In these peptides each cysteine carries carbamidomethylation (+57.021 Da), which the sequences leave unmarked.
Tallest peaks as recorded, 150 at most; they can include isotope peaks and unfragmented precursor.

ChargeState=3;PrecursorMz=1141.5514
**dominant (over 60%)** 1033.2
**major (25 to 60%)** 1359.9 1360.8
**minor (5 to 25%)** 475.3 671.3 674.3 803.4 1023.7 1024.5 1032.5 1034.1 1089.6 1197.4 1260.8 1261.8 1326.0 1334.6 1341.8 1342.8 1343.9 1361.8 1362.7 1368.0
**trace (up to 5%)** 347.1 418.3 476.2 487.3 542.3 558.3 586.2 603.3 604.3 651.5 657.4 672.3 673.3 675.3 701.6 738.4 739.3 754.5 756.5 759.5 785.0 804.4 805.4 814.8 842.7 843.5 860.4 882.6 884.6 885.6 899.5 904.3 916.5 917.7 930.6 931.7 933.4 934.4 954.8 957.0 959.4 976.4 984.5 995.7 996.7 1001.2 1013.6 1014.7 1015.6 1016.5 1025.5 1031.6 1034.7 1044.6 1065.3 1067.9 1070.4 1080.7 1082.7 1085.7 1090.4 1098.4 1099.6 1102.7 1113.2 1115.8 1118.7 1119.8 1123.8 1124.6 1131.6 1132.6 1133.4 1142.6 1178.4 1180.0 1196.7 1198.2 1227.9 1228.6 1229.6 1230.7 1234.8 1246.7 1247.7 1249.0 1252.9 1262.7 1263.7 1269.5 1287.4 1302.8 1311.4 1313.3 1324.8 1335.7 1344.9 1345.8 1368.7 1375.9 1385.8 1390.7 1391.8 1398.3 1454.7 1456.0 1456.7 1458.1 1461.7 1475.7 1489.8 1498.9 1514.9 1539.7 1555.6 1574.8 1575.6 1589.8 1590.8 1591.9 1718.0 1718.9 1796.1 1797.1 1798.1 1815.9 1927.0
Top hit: TLVNTNIFQSQIPGGMLSNM[+15.9949]ESQLEAQGAGDR (confidence 60%) or TLVNTNIFQSQIPGGM[+15.9949]LSNMESQLEAQGAGDR (confidence 35%)
Protein match: Oxaloacetate decarboxylase (H641_04583, U1FCV3); Species: Cutibacterium granulosum; Precursor neutral mass: 3421.632 Da
Identified fragments (top candidate):
| m/z | ion |
|---|---|
| 347.1 | y(3) |
| 475.3 | y(5) |
| 476.2 | y(5) 13C |
| 603.3 | y(6) |
| 604.3 | y(6) 13C |
| 674.3 | y(7) |
| 675.3 | y(7) 13C |
| 756.5 | b(7) |
| 803.4 | y(8) |
| 804.4 | y(8) 13C |
| 885.6 | b(8)-H2O |
| 916.5 | y(9) |
| 917.7 | y(9) 13C |
| 1014.7 | b(9)-NH3 |
| 1031.6 | b(9) |
| 1032.5 | y(20) 2+ |
| 1118.7 | b(10) |
| 1119.8 | b(10) 13C |
| 1131.6 | y(11) |
| 1196.7 | y(23) 2+ |
| 1246.7 | b(11) |
| 1260.8 | y(24) 2+ |
| 1341.8 | b(12)-H2O |
| 1342.8 | b(12)-NH3 |
| 1343.9 | b(12)-NH3 13C |
| 1359.9 | b(12) |
| 1590.8 | y(15)-H2O |
| 1591.9 | y(15)-H2O 13C |

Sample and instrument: The analysed material came from Cutibacterium granulosum DSM 20700. The protein sample was treated with trypsin for digestion. Instrument: Orbitrap Fusion Lumos; fragmentation: CID. MS2 resolution: low (0.5 m/z tolerance).